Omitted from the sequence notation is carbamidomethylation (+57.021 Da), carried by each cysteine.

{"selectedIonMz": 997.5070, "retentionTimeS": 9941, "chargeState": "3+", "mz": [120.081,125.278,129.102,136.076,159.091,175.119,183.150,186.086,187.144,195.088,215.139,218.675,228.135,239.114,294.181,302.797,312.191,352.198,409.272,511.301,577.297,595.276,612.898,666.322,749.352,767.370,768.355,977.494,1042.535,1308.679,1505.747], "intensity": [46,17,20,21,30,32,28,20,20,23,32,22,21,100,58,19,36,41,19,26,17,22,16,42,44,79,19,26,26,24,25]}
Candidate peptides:
#1 THLQDATPLTLGQEISGWAAM(+15.99)LEHNIK (prob. 90%)
Monoisotopic mass: 2989.4968 Da; Share of listed intensity explained: 69%; Bonds covered: 9 of 26; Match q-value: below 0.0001; From protein: Fumarate hydratase class II (fumC, B4EVY7); Species: Proteus mirabilis; Order not shown by the fragments: T1-H2, Q4-D5, P8-L9, T10-E14, I15-W18, A19-E23, H24-K27
What each peak is: b2 (239.11), b7 (767.37), int TPL-H2O (294.18), b7-H2O (749.35), b6 (666.32), b3 (352.20), int TPL (312.19), int LT (215.14), W immonium (159.09), y9 (1042.54), b9 (977.49), y4 (511.30), b14 (1505.75), b5 (595.28), int NI (228.14), int LT-CO (187.14), y1-H2O (129.10), int GQ (186.09)

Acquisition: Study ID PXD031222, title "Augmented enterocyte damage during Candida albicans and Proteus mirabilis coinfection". The study covers Candida albicans and Proteus mirabilis HI4320. Sample conditions: strain: HI4320; medium: KBM cell culture medium; treatment: none (unconditioned medium); time: 5 h. The proteins underwent trypsin digestion. The data come from Q Exactive HF.